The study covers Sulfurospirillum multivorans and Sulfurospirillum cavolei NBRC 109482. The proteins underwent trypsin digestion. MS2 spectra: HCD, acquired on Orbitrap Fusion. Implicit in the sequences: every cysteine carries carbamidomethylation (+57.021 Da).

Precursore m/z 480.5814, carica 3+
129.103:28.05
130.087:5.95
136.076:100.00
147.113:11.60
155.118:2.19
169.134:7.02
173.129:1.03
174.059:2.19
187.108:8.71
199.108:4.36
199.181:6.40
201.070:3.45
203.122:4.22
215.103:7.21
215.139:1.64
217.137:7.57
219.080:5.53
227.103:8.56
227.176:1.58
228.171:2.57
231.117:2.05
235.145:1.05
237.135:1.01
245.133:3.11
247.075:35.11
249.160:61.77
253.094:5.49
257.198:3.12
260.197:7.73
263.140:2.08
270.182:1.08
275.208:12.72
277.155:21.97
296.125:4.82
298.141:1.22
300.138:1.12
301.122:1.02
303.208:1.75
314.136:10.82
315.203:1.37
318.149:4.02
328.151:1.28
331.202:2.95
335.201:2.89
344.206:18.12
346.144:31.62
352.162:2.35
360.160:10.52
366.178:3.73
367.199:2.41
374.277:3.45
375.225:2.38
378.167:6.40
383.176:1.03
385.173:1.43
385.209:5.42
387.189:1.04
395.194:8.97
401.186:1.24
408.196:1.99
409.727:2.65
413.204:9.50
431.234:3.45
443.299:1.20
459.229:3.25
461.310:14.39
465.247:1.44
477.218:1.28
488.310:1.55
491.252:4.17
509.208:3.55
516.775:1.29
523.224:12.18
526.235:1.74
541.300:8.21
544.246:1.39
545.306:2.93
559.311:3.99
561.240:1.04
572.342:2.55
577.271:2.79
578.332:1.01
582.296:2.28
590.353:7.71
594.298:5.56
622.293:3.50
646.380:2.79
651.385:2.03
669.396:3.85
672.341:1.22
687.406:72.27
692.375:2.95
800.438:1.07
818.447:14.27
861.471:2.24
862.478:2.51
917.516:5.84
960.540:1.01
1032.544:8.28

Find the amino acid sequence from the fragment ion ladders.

Precursor neutral mass is 1438.722 Da (m/z 480.5814, charge state 3+).

y series, C-terminal residue first, counted from water plus a proton (19.018):
y1 147.113: +128.095 = K
y2 275.208: +128.095 = K
y3 374.277: +99.069 = V
y4 461.310: +87.033 = S
y5 590.353: +129.043 = E
y6 687.406: +97.053 = P
y7 818.447: +131.041 = M
y8 917.516: +99.069 = V
y9 1032.544: +115.028 = D
Spacing between the final y ion and MH+: 407.19 = an unresolved gap

b ladder, starting at 1.007 for a proton, read from the N-terminus:
b2 277.155: +276.148 = a mass that would fit L/I + Y
b3 408.196: +131.041 = M
b4 523.224: +115.028 = D
b5 622.293: +99.069 = V

Result: [276.148]MDVMPESVKK, incomplete where a mass is shown.

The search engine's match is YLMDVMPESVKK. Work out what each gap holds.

YL accounts for the 276.148 gap (calc. 276.147).
Its calculated mass is 1438.720 Da, and the precursor gives 1438.722.

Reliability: 99%
Fragment assignments: 147.11: y1, 275.21: y2, 374.28: y3, 461.31: y4, 590.35: y5, 687.41: y6, 344.21: y6++, 818.45: y7, 409.73: y7++, 917.52: y8, 1032.54: y9, 516.78: y9++, 582.30: y10++, 277.16: b2, 408.20: b3, 523.22: b4, 622.29: b5, 129.10: y1-H2O, 130.09: y1-NH3, 257.20: y2-H2O, 443.30: y4-H2O, 572.34: y5-H2O, 669.40: y6-H2O, 335.20: y6-H2O++, 800.44: y7-H2O, 249.16: a2, 594.30: a5, 187.11: internal-SV, 199.11: internal-PE-CO, 203.12: internal-VM-CO, 215.10: internal-DV, 217.14: internal-LM-CO, 219.08: internal-MD-CO, 227.10: internal-PE, 228.17: internal-VK, 231.12: internal-VM, 245.13: internal-LM, 247.08: internal-MD, 296.13: internal-PES-H2O, 314.14: internal-PES, 315.20: internal-SVK, 346.14: internal-MDV, 360.16: internal-LMD, 413.20: internal-PESV, 459.23: internal-LMDV, 541.30: internal-PESVK, 136.08: imm Y
Apparently also in the isolation window: LLDHVSQGTIDLK, charge 3, m/z 480.27; its peaks: 227.18: b2, 260.20: y2, 375.23: y3, 488.31: y4, 578.33: b5, 646.38: y6, 861.47: y8, 960.54: y9